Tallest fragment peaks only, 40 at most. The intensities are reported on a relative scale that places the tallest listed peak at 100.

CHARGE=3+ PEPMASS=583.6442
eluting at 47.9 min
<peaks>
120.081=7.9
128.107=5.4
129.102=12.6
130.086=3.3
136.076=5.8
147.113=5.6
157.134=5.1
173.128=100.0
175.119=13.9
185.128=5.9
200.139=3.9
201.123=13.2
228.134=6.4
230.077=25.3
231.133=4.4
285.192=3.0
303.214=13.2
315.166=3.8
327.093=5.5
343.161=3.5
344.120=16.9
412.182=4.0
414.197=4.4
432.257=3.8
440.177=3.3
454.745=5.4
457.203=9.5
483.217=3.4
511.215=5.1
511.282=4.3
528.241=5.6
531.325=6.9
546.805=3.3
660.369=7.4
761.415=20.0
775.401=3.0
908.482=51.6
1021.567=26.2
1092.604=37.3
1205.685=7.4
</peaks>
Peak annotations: y1 at 175.119, y2 at 303.214, y3 at 432.257, y4 at 531.325, y5 at 660.369, y6 at 761.415, y7 at 908.482, y7++ at 454.745, y8 at 1021.567, y8++ at 511.282, y9 at 1092.604, y9++ at 546.805, y10 at 1205.685, b2 at 201.123, b3 at 315.166, b4-H2O at 412.182, a2 at 173.128, int. IA-CO at 157.134, int. IA at 185.128, int. IN-CO at 200.139, int. IN at 228.134, int. ND at 230.077, int. IND at 343.161, int. NDN at 344.120, int. DNIA at 414.197, int. INDN at 457.203, imm F at 120.081
Candidate peptides:
* SINDNIAIFTEVQ(deam)KR (almost certain, 99%)
PTMs: deamidation on Q13
Elemental formula: C76H125N21O26
Calculated mass: 1747.9105 Da
Precursor mass error: +0.2 ppm
Intensity explained: 86%
Source protein: Cytoskeleton-associated protein 4 (CKAP4, Q07065)
Observed mass: 1747.911 Da
Residues the ladder does not order: S1-I2, D4-N5

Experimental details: The sample was obtained from Homo sapiens. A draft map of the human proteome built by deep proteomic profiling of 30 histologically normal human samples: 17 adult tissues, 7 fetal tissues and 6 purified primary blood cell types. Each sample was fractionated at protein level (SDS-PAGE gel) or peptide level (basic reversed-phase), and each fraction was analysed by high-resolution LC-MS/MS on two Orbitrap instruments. Experimental condition: clinical group: histologically normal; time: fetal; material: testis; extract: basic reversed-phase peptide fractionation; method: basic reversed-phase fractionation, LTQ Orbitrap Elite; fraction: 05. Cleaved with trypsin. Which fragmentation method? HCD.